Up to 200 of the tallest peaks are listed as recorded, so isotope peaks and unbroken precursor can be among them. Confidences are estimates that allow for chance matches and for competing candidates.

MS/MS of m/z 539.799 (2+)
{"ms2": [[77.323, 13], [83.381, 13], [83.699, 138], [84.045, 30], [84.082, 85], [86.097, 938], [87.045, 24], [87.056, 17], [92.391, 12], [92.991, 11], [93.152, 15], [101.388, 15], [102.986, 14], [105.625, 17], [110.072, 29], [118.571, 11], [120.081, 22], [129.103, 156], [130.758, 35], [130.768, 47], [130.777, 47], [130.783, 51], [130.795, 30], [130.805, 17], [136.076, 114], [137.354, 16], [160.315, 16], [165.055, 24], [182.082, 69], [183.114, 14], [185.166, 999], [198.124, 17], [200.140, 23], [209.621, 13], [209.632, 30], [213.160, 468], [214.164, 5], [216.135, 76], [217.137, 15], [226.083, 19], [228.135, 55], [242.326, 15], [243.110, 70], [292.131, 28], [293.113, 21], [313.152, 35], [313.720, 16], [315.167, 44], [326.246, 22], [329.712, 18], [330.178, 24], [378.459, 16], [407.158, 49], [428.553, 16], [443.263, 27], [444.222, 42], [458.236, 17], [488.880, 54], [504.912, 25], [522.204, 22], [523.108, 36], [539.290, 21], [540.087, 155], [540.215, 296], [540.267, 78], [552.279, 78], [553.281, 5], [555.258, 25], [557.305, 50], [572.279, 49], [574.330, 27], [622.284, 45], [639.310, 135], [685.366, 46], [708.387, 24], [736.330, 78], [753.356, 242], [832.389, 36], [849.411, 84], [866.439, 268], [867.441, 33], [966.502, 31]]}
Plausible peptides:
1. LVINSKNQY - 0.99
Mods: none
Chemical formula: C48H79N13O15
Monoisotopic mass: 1077.5819 Da
Protein: FACT complex subunit SPT16 (SUPT16H, Q9Y5B9)
Residues: 361-369
Precursor neutral mass: 1077.583 Da
Peak identities: 182.082: y1 | 552.279: y4 | 639.310: y5 | 753.356: y6 | 866.439: y7 | 213.160: b2 | 326.246: b3 | 292.131: y2-H2O | 293.113: y2-NH3 | 407.158: y3-NH3 | 622.284: y5-NH3 | 736.330: y6-NH3 | 849.411: y7-NH3 | 185.166: a2 | 198.124: SK-H2O internal | 200.140: IN-CO internal | 216.135: SK internal | 228.135: IN internal | 243.110: NQ internal | 315.167: INS internal | 330.178: NSK internal | 443.263: INSK internal | 444.222: NSKN internal | 458.236: SKNQ internal | 84.045: imm(Q-NH3) | 84.082: imm(K-NH3) | 86.097: imm(L/I) | 87.056: imm(N) | 136.076: imm(Y) | 214.164: b2 M+1 | 217.137: SK internal M+1 | 553.281: y4 M+1 | 867.441: y7 M+1

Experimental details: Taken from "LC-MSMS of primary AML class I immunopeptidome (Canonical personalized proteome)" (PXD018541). The sample under study is from Homo sapiens. About 98 million thawed leukemic blasts were snap-frozen. MHC class I peptides were immunopurified and analysed by label-free LC-MS/MS on a Q Exactive HF, mostly in two technical replicates per sample. Sample conditions: material: leukemic blasts; clinical group: acute myeloid leukemia; extract: MHC class I peptides. Prep note: protease digestion skipped. The peptides were measured on Q Exactive HF.